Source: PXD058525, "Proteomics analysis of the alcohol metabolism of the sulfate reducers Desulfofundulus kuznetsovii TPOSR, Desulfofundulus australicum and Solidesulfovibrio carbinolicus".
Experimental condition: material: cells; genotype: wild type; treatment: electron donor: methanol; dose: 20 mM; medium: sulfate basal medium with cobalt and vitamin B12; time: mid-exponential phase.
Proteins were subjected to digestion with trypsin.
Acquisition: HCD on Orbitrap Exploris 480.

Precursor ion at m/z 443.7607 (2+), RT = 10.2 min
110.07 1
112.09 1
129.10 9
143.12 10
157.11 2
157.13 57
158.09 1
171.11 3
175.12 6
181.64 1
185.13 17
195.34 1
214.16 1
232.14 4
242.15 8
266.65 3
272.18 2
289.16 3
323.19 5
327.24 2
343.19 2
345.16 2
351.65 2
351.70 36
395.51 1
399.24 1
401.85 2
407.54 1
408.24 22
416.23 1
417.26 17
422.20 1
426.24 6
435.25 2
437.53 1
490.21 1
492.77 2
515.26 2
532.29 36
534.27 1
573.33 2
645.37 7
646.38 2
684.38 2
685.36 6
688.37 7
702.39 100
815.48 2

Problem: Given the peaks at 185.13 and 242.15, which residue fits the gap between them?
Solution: Observed 57.02, residue mass 57.02, matched to glycine (G).

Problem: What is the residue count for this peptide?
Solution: 8 amino acid residues.

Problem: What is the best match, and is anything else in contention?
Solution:
* ALGIDKNR 99%

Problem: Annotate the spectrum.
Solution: 112.09 immonium R-NH3, 143.12 internal-LG-CO, 157.11 y1-H2O, 157.13 a2, 158.09 y1-NH3, 171.11 internal-LG, 175.12 y1, 185.13 b2, 214.16 a3, 242.15 b3, 266.65 y4 2+, 289.16 y2, 323.19 y5 2+, 343.19 y6-NH3 2+, 351.70 y6 2+, 408.24 y7 2+, 417.26 y3, 515.26 y4-NH3, 532.29 y4, 645.37 y5, 684.38 y6-H2O, 685.36 y6-NH3, 702.39 y6, 815.48 y7

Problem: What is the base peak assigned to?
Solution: m/z 702.39 is identified as y6, representing the last 6 residues (GIDKNR), charge 1+.

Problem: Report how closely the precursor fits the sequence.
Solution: Calculation gives m/z 443.7589, hence an error of +4.1 ppm.

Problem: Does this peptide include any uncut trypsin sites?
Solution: Cleavage was missed after K6, for a total of 1.

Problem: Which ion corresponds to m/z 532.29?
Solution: You are looking at y4 at m/z 532.29, which corresponds to the last 4 residues (DKNR), charge 1+.